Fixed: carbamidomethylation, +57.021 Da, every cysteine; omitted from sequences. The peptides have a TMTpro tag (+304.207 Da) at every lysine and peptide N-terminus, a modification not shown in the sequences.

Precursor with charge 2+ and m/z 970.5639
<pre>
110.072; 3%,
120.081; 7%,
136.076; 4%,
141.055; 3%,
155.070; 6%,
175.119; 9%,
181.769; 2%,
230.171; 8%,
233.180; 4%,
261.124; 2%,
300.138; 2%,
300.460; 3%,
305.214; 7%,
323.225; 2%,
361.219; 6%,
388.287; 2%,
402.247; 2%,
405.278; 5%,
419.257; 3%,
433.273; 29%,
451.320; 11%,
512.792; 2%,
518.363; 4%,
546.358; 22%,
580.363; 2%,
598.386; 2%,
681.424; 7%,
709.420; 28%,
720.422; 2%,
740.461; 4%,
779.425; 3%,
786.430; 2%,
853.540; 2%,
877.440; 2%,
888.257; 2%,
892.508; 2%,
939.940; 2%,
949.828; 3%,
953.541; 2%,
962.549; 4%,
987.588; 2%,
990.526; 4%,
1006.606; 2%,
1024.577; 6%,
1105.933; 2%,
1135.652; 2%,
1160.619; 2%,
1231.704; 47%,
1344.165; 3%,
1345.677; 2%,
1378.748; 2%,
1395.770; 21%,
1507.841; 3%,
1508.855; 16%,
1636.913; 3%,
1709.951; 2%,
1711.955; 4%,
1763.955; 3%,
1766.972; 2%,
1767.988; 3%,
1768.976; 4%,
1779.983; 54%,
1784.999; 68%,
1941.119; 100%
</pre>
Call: QLYPFAISLIESVR
Posterior probability: 99%
PTMs: only the fixed ones; Formula: C85[13C]7H147N19[15N]2O24; Theoretical neutral mass: 1939.1103 Da; Mass error: +1.5 ppm; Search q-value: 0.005; Protein match: Dynein heavy chain, cytosolic (DYNC1H1, A0A9F3QUA9); Protein's organism: Python bivittatus
Fragment assignments:
<pre>
110.072; 3% ?,
120.081; 7% Imm-F,
136.076; 4% Imm-Y,
141.055; 3% ?,
155.070; 6% ?,
175.119; 9% y1,
181.769; 2% ?,
230.171; 8% ?,
233.180; 4% ?,
261.124; 2% ?,
300.138; 2% ?,
300.460; 3% ?,
305.214; 7% intact tag,
323.225; 2% ?,
361.219; 6% y3,
388.287; 2% ?,
402.247; 2% ?,
405.278; 5% a1,
419.257; 3% ?,
433.273; 29% b1,
451.320; 11% ?,
512.792; 2% ?,
518.363; 4% a2,
546.358; 22% b2,
580.363; 2% ?,
598.386; 2% ?,
681.424; 7% a3,
709.420; 28% b3,
720.422; 2% ?,
740.461; 4% ?,
779.425; 3% ?,
786.430; 2% y7-NH3,
853.540; 2% ?,
877.440; 2% ?,
888.257; 2% ?,
892.508; 2% ?,
939.940; 2% ?,
949.828; 3% ?,
953.541; 2% b5,
962.549; 4% ?,
987.588; 2% y9,
990.526; 4% ?,
1006.606; 2% ?,
1024.577; 6% b6,
1105.933; 2% ?,
1135.652; 2% ?,
1160.619; 2% ?,
1231.704; 47% y11,
1344.165; 3% ?,
1345.677; 2% ?,
1378.748; 2% ?,
1395.770; 21% ?,
1507.841; 3% y13,
1508.855; 16% ?,
1636.913; 3% ?,
1709.951; 2% ?,
1711.955; 4% ?,
1763.955; 3% ?,
1766.972; 2% ?,
1767.988; 3% ?,
1768.976; 4% ?,
1779.983; 54% ?,
1784.999; 68% ?,
1941.119; 100% ?
</pre>

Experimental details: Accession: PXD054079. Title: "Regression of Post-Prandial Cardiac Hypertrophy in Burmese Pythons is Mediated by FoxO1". The specimen is from Python bivittatus. Conditions of this sample: material: heart ventricle tissue; mixed: pooled feeding timepoints (TMT multiplex). Enzymatic digestion was performed using trypsin. Instrument for these spectra: Q Exactive HF-X. Fragment peaks have been charge-reduced to 1+ wherever their charge could be determined.